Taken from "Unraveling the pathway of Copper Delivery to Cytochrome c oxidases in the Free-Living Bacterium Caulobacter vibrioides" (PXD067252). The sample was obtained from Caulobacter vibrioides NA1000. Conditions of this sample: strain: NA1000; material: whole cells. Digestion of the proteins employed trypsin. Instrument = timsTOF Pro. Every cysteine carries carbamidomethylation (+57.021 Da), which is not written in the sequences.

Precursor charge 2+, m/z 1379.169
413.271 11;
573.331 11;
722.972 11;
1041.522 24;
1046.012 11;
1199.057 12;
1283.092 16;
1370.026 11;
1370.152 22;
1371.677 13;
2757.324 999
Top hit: IVVEDDGPGFTSEALADFGKPYNSTK
Conf.: low, 60%
Other possibilities: anything else - low, 40%
Measured neutral mass: 2756.323 Da
Assigned peaks: 2757.324 = parent | 1041.522 = y9 | 1370.152 = parent-H2O++